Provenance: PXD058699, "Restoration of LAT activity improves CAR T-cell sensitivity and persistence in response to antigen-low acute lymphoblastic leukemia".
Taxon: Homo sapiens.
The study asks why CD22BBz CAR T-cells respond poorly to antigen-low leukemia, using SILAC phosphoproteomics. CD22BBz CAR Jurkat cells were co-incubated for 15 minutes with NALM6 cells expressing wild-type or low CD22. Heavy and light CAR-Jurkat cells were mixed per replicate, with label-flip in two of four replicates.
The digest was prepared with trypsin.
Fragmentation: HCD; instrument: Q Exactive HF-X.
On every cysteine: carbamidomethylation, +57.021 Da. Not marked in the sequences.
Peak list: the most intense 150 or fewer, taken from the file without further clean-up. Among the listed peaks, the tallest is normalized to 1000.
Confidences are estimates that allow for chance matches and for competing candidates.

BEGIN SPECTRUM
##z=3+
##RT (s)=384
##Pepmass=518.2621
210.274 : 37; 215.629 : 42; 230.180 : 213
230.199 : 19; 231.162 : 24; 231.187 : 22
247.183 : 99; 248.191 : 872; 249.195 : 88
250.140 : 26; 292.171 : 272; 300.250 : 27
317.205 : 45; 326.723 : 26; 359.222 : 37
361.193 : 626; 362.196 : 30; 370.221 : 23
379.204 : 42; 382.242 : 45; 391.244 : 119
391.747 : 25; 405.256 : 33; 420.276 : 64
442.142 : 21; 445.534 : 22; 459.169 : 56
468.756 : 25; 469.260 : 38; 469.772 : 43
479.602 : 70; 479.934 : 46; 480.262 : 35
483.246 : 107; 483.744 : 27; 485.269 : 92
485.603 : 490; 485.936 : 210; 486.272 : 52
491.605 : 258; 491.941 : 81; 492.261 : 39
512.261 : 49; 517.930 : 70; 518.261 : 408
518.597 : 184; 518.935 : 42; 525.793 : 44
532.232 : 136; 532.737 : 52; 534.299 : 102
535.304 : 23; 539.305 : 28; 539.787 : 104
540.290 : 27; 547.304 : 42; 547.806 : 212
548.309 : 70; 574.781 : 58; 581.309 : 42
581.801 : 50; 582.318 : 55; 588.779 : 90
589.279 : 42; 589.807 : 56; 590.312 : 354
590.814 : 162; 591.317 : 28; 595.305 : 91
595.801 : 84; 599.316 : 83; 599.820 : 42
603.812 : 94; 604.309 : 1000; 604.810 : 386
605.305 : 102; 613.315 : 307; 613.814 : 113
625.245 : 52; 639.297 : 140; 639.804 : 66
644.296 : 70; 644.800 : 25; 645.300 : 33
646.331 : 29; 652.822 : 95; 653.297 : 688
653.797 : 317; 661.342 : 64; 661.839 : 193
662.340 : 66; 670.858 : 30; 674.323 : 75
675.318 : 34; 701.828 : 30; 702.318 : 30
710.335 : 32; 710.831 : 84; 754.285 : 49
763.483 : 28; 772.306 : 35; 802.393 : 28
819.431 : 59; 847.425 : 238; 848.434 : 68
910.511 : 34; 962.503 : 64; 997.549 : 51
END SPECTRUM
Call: R(+6)ES(ph)PSEER(+6)LEPK(+4)
Assignment confidence: near certain
Formula: C48[13C]12H98[2H]4N19O26P
Monoisotopic mass: 1551.7635 Da
Matched intensity: 64%
Protein match: Mitotic deacetylase-associated SANT domain protein (MIDEAS, Q6PJG2)
Position in protein: 921-932
Fragment matches:
  248.19 y2
  326.72 y5++
  391.24 y6++
  910.51 y7
  997.55 y8
  547.81 y9++
  292.17 b2
  459.17 b3
  772.31 b6
  532.23 b8++
  588.78 b9++
  653.30 b10++
  701.83 b11++
  230.18 y2-H2O
  231.16 y2-NH3
  359.22 y3-H2O
  763.48 y6-H2O
  382.24 y6-H2O++
  582.32 y10-H3PO4++
  361.19 b3-H3PO4
  442.14 b3-NH3
  625.25 b5-H2O
  674.32 b6-H3PO4
  754.29 b6-H2O
  483.25 b8-H3PO4++
  539.79 b9-H3PO4++
  604.31 b10-H3PO4++
  644.30 b10-H2O++
  485.60 precursor-H3PO4+++
  512.26 precursor-H2O+++
  518.26 precursor+++
  405.26 ER(+6)L internal
  534.30 EER(+6)L internal
  249.20 y2 13C
  362.20 b3-H3PO4 13C
  391.75 y6++ 13C
  483.74 b8-H3PO4++ 13C
  485.94 precursor-H3PO4+++ 13C
  486.27 precursor-H3PO4+++ 13C2
  518.60 precursor+++ 13C
  518.94 precursor+++ 13C2
  532.74 b8++ 13C
  535.30 EER(+6)L internal 13C
  540.29 b9-H3PO4++ 13C
  548.31 y9++ 13C
  589.28 b9++ 13C
  604.81 b10-H3PO4++ 13C
  644.80 b10-H2O++ 13C
  645.30 b10-H2O++ 13C2
  653.80 b10++ 13C